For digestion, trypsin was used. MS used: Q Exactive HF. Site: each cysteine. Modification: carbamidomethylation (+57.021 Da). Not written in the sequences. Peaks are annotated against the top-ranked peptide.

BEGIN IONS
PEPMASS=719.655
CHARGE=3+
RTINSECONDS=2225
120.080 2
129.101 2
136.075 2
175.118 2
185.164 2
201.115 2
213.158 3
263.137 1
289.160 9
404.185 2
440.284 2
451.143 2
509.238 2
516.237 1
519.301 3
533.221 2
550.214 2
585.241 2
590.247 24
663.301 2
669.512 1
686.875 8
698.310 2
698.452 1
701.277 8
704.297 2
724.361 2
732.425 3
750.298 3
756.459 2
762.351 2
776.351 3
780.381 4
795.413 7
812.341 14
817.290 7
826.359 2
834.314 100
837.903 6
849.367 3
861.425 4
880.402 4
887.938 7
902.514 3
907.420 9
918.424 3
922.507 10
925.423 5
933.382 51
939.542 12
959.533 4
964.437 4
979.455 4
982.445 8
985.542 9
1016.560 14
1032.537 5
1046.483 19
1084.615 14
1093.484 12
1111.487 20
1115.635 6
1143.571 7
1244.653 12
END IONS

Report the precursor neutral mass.
Neutral mass: 2155.943 Da; formula: (m/z − 1.00728) × 3.

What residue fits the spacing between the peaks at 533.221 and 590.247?
Peak-to-peak difference 57.026; matches glycine (G), residue mass 57.021.

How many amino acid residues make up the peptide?
19 residues in total.

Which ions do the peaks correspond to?
- y1 +R, 175.118
- y2 +N, 289.160
- y3 +D, 404.185
- y4 +E, 533.221
- y5 +G, 590.247
- y7 +DE, 834.314
- y8 +V, 933.382
- b2 +YV, 263.137
- b4 +VM[+15.9949], 509.238
- b7 +STD, 812.341
- b8 +L, 925.423
- b9 +G, 982.445
- b10 +E, 1111.487
- y6-H2O, 701.277
- y7-NH3, 817.290
- b8-CH4SO, 861.425
- b8-H2O, 907.420
- b9-H2O, 964.437
- b10-H2O, 1093.484
- internal LV-CO, 185.164
- internal LV, 213.158
- internal M[+15.9949]STD, 451.143
- Imm-Y, 136.075

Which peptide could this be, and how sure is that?
YVVM[+15.9949]STDLGELVDEGEDNR
Estimated probability: 0.99

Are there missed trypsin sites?
No.

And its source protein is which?
UspA domain-containing protein (PPAR00522_LOCUS14004, A0A7S0VC41, Polytomella parva), residues 44 to 62.

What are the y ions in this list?
y1, y2, y3, y4, y5, y7 and y8.

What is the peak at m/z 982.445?
m/z 982.445 is due to b9, that is, the first 9 residues (YVVMSTDLG), charge 1+.